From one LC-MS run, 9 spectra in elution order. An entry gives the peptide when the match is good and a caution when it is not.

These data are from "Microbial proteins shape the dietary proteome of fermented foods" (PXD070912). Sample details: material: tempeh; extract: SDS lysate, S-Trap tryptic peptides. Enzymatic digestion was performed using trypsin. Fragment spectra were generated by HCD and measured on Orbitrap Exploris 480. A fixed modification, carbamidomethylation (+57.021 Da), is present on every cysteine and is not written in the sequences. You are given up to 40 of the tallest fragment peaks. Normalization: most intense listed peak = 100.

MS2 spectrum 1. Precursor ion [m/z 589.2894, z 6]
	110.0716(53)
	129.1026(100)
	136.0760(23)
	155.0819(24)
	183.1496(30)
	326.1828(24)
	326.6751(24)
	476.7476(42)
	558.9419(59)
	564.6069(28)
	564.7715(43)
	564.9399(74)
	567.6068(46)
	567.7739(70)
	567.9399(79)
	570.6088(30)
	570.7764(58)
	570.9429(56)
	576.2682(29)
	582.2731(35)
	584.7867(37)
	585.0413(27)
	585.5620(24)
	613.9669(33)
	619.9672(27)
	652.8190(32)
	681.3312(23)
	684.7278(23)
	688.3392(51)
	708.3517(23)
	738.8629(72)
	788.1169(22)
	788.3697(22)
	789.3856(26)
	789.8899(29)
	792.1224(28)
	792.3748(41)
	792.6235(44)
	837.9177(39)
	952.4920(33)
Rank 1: LPGVGGGNNNKEHAHTTTAPTTATNHPADQHEKK
Posterior probability: 60%
Other candidates: other, 40%
Measured neutral mass: 3529.693 Da
Peak annotations: H immonium = 110.0716; y1-18 = 129.1026; a2 = 183.1496; y5-18^2 = 326.1828; y5-17^2 = 326.6751; y8^2 = 476.7476; y15^3 = 558.9419; y11^2 = 652.8190; y12^2 = 688.3392; y13^2 = 738.8629; y14^2 = 789.3856; y14^2 iso1 = 789.8899; b16^2 = 792.3748; y15^2 = 837.9177; y8 = 952.4920

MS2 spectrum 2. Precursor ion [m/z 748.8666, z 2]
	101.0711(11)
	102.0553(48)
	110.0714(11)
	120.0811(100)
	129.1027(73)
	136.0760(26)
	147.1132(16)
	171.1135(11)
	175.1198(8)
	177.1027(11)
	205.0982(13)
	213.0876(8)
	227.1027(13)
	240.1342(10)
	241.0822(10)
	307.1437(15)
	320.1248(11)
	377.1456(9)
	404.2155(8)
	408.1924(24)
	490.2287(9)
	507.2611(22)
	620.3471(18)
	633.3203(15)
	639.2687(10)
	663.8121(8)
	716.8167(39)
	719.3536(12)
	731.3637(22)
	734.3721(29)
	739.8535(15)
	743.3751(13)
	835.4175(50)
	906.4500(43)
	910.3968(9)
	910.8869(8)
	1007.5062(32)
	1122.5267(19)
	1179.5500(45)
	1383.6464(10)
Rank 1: LGFGDTATTTQQEK
Posterior probability: 99%
PTMs: none
Error: +2.1 ppm
Explained intensity: 68%
Measured neutral mass: 1495.719 Da
Peak annotations: Q immonium = 101.0711; E immonium = 102.0553; F immonium = 120.0811; y1-18 = 129.1027; y1 = 147.1132; b2 = 171.1135; internal-GF-28 = 177.1027; internal-GF = 205.0982; internal-FGD = 320.1248; internal-GFGD = 377.1456; y3 = 404.2155; b5 = 490.2287; y5 = 633.3203; y12^2 = 663.8121; y6 = 734.3721; precursor-18^2 = 739.8535; y7 = 835.4175; y8 = 906.4500; y9 = 1007.5062; y10 = 1122.5267; y11 = 1179.5500; y13 = 1383.6464

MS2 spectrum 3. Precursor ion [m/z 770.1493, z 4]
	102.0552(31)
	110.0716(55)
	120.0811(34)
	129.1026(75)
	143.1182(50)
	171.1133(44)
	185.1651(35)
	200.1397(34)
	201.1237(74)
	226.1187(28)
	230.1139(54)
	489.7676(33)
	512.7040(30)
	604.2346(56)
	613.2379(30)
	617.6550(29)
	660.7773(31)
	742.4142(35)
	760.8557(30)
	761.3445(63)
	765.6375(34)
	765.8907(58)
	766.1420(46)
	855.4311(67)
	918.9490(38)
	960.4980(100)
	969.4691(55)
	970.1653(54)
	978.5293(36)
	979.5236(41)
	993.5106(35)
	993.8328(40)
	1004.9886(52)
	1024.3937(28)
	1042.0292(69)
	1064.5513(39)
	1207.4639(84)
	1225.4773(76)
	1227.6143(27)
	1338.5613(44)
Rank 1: VASDLRDKALATGWSAAHYSTEITVEGTK
Posterior probability: 90%
PTMs: none
Error: +7.0 ppm
Explained intensity: 47%
Measured neutral mass: 3076.568 Da
Peak annotations: E immonium = 102.0552; H immonium = 110.0716; y1-18 = 129.1026; a2 = 143.1182; b2 = 171.1133; internal-ATG = 230.1139; b18^3 = 617.6550; precursor-18^4 = 765.6375; precursor-17^4 = 765.8907; precursor-17^4 iso1 = 766.1420; y17^2 = 918.9490; y9-17 = 960.4980; y18^2 = 969.4691; y28^3 = 993.5106; y19^2 = 1004.9886; b20-18^2 = 1042.0292; y10 = 1064.5513; y11 = 1227.6143

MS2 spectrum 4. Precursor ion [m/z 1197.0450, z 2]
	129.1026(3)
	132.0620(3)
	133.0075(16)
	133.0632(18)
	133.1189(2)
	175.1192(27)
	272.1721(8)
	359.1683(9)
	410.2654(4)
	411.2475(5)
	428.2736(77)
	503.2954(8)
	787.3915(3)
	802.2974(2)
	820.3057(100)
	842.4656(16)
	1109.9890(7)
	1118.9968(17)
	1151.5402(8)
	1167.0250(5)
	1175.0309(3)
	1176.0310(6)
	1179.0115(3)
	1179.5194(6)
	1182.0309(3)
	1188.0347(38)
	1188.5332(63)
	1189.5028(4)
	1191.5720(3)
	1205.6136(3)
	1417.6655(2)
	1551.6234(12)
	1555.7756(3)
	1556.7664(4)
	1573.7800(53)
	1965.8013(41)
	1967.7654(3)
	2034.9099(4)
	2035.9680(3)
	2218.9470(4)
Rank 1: SRDWCDPSSPFTDLWDPRR
Posterior probability: 90%
PTMs: only the fixed ones
Error: +4.2 ppm
Explained intensity: 79%
Measured neutral mass: 2392.075 Da
Peak annotations: y1 = 175.1192; b3 = 359.1683; y3-18 = 410.2654; y3-17 = 411.2475; y3 = 428.2736; y13^2 = 787.3915; b6-18 = 802.2974; b6 = 820.3057; y6 = 842.4656; b18^2 = 1109.9890; precursor-18^2 = 1188.0347; precursor-17^2 = 1188.5332; y9 = 1205.6136; b13 = 1551.6234; y13-18 = 1555.7756; y13-17 = 1556.7664; y13 = 1573.7800; b16 = 1965.8013; y16 = 2034.9099; b18 = 2218.9470

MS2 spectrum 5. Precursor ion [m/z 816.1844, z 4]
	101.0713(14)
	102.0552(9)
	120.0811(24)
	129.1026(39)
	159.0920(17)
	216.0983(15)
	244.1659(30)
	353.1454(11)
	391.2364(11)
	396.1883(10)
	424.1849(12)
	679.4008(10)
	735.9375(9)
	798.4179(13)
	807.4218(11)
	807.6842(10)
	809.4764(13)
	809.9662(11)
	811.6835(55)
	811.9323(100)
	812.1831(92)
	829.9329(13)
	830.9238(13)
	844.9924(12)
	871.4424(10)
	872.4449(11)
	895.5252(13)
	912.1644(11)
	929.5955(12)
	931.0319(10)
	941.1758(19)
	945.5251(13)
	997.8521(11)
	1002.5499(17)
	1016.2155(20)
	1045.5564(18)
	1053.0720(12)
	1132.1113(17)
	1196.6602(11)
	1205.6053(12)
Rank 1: QSGPASTEIKSADEATAFIGENKVAIVGVFPK
Posterior probability: 90%
PTMs: none
Error: +4.8 ppm
Explained intensity: 74%
Measured neutral mass: 3260.708 Da
Peak annotations: a1 = 101.0713; E immonium = 102.0552; F immonium = 120.0811; y1-18 = 129.1026; b2 = 216.0983; y2 = 244.1659; b4-17 = 353.1454; y3 = 391.2364; b5-17 = 424.1849; y13^2 = 679.4008; y14^2 = 735.9375; y15^2 = 809.4764; precursor-18^4 = 811.6835; precursor-17^4 = 811.9323; precursor-17^4 iso1 = 812.1831; y16^2 = 844.9924; y17^2 = 895.5252; y26^3 = 912.1644; y9 = 929.5955; y18^2 = 931.0319; y27^3 = 941.1758; y30^3 = 1016.2155; y20^2 = 1053.0720; y22^2 = 1132.1113

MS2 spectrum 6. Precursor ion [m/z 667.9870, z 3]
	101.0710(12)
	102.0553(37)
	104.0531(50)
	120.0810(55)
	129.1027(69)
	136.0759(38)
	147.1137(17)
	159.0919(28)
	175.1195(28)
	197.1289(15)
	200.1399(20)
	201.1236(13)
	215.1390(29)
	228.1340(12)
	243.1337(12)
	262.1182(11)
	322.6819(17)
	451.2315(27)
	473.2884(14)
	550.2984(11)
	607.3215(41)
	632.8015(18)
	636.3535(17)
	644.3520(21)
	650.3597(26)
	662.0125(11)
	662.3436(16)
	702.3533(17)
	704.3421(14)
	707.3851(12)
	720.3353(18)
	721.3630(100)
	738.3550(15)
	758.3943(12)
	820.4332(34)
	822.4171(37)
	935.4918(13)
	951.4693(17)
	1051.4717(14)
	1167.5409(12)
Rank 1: ELAFNYPSEMVNGVFER
Posterior probability: 99%
PTMs: none
Error: +4.5 ppm
Explained intensity: 59%
Measured neutral mass: 2000.939 Da
Peak annotations: a1 = 102.0553; M immonium = 104.0531; F immonium = 120.0810; Y immonium = 136.0759; y1 = 175.1195; a2 = 215.1390; b2 = 243.1337; internal-FN = 262.1182; y3 = 451.2315; y4 = 550.2984; y5 = 607.3215; y11^2 = 632.8015; y6-17 = 704.3421; b6-18 = 720.3353; y6 = 721.3630; b6 = 738.3550; y7 = 820.4332; y8 = 951.4693; b9 = 1051.4717; y10 = 1167.5409

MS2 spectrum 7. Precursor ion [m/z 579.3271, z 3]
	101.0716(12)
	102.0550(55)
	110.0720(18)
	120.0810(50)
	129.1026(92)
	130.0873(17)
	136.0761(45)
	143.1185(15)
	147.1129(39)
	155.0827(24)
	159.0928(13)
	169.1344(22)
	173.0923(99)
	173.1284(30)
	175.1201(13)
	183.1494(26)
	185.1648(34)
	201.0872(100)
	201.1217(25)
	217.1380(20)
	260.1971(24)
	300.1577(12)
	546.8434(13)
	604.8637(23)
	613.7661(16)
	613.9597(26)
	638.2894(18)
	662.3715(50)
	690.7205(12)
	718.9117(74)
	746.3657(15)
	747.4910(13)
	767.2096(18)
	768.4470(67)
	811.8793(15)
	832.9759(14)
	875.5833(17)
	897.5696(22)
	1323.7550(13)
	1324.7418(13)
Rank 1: AEVIDDFAKFNLLLK
Posterior probability: 99%
PTMs: none
Error: +2.2 ppm
Explained intensity: 62%
Measured neutral mass: 1734.959 Da
Peak annotations: E immonium = 102.0550; F immonium = 120.0810; y1-18 = 129.1026; y1-17 = 130.0873; y1 = 147.1129; a2 = 173.0923; b2 = 201.0872; y2 = 260.1971; b3 = 300.1577; y10^2 = 604.8637; y11^2 = 662.3715; y12^2 = 718.9117; y6 = 747.4910; y13^2 = 768.4470; y14^2 = 832.9759; y7 = 875.5833; y11 = 1323.7550

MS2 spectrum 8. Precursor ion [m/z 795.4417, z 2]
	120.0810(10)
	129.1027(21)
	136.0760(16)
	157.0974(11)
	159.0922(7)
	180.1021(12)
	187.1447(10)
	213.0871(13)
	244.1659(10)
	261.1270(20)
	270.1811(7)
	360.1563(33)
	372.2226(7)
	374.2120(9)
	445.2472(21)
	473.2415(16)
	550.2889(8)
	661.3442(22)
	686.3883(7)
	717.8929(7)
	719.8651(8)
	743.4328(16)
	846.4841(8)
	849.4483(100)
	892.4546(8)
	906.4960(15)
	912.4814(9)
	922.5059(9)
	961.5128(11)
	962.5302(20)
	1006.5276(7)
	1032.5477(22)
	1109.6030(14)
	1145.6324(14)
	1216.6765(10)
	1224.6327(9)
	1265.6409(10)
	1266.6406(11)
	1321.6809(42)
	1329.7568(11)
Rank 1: IM[+15.9949]LAIADGLGSFPIR
Posterior probability: 90%
PTMs: oxidation on M2
Error: +2.6 ppm
Explained intensity: 22%
Measured neutral mass: 1588.869 Da
Peak annotations: F immonium = 120.0810; b2 = 261.1270; b3 = 374.2120; b4 = 445.2472; y8 = 846.4841; y9 = 961.5128; y10 = 1032.5477; y11 = 1145.6324; y12 = 1216.6765; y13 = 1329.7568

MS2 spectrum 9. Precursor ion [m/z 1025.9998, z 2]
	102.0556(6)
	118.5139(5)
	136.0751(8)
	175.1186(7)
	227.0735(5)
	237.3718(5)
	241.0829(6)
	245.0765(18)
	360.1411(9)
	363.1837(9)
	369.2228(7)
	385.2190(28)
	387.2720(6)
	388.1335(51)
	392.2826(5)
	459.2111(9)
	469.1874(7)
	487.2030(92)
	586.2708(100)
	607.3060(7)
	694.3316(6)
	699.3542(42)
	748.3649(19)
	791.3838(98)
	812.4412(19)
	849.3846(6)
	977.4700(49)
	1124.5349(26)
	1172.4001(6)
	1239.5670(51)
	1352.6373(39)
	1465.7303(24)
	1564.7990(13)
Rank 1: [+42.0106]-TDEVVLLDFWPSPFGMR
Posterior probability: 99%
PTMs: acetylation on the N-terminus
Error: -1.0 ppm
Explained intensity: 87%
Measured neutral mass: 2049.985 Da
Peak annotations: E immonium = 102.0556; y1 = 175.1186; b2-18 = 241.0829; internal-DE = 245.0765; a3 = 360.1411; y3 = 363.1837; b3 = 388.1335; a4 = 459.2111; b4-18 = 469.1874; b4 = 487.2030; b5 = 586.2708; y5 = 607.3060; y6 = 694.3316; b6 = 699.3542; y7 = 791.3838; b7 = 812.4412; y8 = 977.4700; y9 = 1124.5349; y10 = 1239.5670; y11 = 1352.6373; y12 = 1465.7303; y13 = 1564.7990